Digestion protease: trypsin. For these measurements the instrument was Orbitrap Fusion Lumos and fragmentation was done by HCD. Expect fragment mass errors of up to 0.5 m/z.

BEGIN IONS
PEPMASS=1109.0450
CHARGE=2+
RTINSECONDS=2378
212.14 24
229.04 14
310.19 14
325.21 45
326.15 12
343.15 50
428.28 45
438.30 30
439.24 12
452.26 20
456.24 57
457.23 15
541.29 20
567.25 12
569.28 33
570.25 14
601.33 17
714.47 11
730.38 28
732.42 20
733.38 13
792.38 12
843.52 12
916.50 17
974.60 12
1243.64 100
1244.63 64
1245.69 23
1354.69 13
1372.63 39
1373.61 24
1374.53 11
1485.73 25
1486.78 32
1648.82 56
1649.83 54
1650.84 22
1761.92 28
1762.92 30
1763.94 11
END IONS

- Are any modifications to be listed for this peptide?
  No.

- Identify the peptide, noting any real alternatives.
  1) MPNIIYLEPTESVYDAAYK: confident, 99%

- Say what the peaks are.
  310.19 = y2, 452.26 = y4, 567.25 = y5, 730.38 = y6, 916.50 = y8, 1243.64 = y11, 1372.63 = y12, 1485.73 = y13, 1648.82 = y14, 1761.92 = y15, 229.04 = b2, 343.15 = b3, 456.24 = b4, 569.28 = b5, 732.42 = b6, 974.60 = b8, 1650.84 = b14, 1354.69 = y12-H2O, 212.14 = b2-NH3, 325.21 = b3-H2O, 438.30 = b4-H2O, 714.47 = b6-H2O, 428.28 = a4, 541.29 = a5, 457.23 = b4 iso1, 570.25 = b5 iso1, 1244.63 = y11 iso1, 1373.61 = y12 iso1, 1649.83 = y14 iso1, 1762.92 = y15 iso1

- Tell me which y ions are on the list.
  y2, y4, y5, y6, y8, y11, y12, y13, y14 and y15.

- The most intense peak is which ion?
  At m/z 1243.64 the ion is y11, which denotes the last 11 residues (PTESVYDAAYK), charge 1+.

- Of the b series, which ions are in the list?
  b2, b3, b4, b5, b6, b8 and b14.